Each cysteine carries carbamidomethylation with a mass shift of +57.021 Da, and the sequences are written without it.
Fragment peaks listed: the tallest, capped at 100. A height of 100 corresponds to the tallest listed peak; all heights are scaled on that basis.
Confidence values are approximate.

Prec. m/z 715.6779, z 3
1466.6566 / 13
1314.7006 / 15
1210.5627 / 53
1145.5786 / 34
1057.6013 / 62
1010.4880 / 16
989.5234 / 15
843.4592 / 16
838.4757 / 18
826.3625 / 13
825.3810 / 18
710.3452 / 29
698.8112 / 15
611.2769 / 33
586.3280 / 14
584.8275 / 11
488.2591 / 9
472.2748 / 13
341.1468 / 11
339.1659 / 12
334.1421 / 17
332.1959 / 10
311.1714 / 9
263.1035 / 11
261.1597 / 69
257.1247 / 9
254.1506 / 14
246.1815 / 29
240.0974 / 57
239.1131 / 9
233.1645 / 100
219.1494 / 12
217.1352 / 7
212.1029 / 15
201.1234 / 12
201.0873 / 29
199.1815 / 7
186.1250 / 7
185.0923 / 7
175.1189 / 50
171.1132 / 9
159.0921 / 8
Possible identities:
1. QQVFDAFVAEGKDVSAYDR [fairly confident]
Mods: none | Precursor error: -2.6 ppm | Matched intensity: 31% | Bonds covered: 7 of 18 | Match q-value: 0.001 | Protein match: Isocitrate lyase (PA2634, Q9I0K4) | Location: 393-411 | Taxon: Pseudomonas aeruginosa | Order not shown by the fragments: V3-V8, A9-E10, G11-K12, S15-D18
Marked peaks: 175.1189 y1; 611.2769 y5; 710.3452 y6; 825.3810 y7; 1010.4880 y9; 1210.5627 y11; 257.1247 b2; 239.1131 b2-H2O; 240.0974 b2-NH3; 339.1659 b3-NH3
Likely interfering peptide: FLAEASLVEQPFVKNPEVK, charge 3, m/z 715.72; its peaks: 246.1815 y2; 261.1597 b2; 332.1959 b3; 472.2748 y4; 1057.6013 y9; 1314.7006 y11

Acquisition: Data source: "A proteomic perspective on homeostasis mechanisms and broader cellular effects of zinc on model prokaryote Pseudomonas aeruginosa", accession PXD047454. Organism(s): Pseudomonas aeruginosa PAO1. Experimental condition: material: cells; medium: M9 minimal medium; time: 16 h (mid-log phase). The proteins underwent trypsin digestion. The instrument in this experiment was Q Exactive.